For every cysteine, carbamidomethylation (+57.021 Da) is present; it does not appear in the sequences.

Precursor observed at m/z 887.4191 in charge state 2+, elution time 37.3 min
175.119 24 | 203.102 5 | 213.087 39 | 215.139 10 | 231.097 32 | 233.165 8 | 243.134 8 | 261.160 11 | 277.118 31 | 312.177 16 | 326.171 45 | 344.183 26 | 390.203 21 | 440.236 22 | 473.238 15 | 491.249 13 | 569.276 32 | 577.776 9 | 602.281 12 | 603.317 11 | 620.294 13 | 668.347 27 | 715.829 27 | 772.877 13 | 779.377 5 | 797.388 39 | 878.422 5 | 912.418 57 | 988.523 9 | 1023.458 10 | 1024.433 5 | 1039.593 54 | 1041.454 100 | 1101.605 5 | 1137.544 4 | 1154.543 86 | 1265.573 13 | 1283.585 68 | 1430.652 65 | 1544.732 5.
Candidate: ETIFELEDEVEQHR (55%); else ETIFELEDQ[+0.9840]VEQHR (35%)
Interpreted peaks (first sequence): [(175.12, "y1"), (203.10, "a2"), (213.09, "b2-H2O"), (215.14, "internal TI"), (231.10, "b2"), (233.17, "internal IF-CO"), (243.13, "internal EL"), (261.16, "internal IF"), (277.12, "internal FE"), (312.18, "y2"), (326.17, "b3-H2O"), (344.18, "b3"), (390.20, "internal IFE"), (440.24, "y3"), (473.24, "b4-H2O"), (491.25, "b4"), (569.28, "y4"), (577.78, "y9²⁺"), (602.28, "b5-H2O"), (620.29, "b5"), (668.35, "y5"), (715.83, "y11²⁺"), (779.38, "y6-H2O"), (797.39, "y6"), (912.42, "y7"), (1024.43, "y8-NH3"), (1041.45, "y8"), (1154.54, "y9"), (1265.57, "y10-H2O"), (1283.59, "y10"), (1430.65, "y11")]

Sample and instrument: Origin (species): Homo sapiens. Recorded for this sample: run type: fraction series; strain: Hep3B; material: cells; health: hepatocellular carcinoma; method: Q Exactive, data-dependent LC-MS/MS; fraction: fraction 17. Peptide fragmentation: HCD.